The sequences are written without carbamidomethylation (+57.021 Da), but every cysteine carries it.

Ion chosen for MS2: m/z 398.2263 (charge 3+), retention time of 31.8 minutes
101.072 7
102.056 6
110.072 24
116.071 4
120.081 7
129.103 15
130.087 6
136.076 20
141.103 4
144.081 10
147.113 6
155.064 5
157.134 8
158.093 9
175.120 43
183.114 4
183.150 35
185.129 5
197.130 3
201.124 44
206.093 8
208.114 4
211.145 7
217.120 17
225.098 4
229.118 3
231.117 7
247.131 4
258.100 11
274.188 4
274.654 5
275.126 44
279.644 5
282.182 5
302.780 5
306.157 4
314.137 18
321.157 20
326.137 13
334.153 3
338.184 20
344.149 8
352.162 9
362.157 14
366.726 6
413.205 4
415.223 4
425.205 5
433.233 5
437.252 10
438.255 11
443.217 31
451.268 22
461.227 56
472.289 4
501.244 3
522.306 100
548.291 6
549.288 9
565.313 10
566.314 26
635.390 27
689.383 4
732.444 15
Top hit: HHSVPIAIYR
P(correct): 0.99
Mods: none
Error: +4.9 ppm
Intensity explained: 63%
Cleavages seen: 8 of 9
Fragment annotation: 110.072: Imm-H, 136.076: Imm-Y, 157.134: IA-CO internal, 158.093: y1-NH3, 175.120: y1, 183.150: PI-CO internal, 185.129: IA internal, 197.130: VP internal, 211.145: PI internal, 225.098: HS internal, 231.117: b4 2+, 247.131: a2, 275.126: b2, 279.644: b5 2+, 282.182: PIA internal, 321.157: y2-NH3, 338.184: y2, 344.149: b3-H2O, 362.157: b3, 366.726: y6 2+, 433.233: a4, 443.217: b4-H2O, 451.268: y3, 461.227: b4, 522.306: y4, 635.390: y5, 732.444: y6

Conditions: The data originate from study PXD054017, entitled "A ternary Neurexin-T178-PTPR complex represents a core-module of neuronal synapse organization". The study covers Mus musculus and Rattus norvegicus. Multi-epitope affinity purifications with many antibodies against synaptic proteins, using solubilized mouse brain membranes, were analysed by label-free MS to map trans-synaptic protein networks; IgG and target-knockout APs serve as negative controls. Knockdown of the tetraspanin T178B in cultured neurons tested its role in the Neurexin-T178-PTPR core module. Proteins were cut into peptides with trypsin. MS/MS fragmentation: HCD.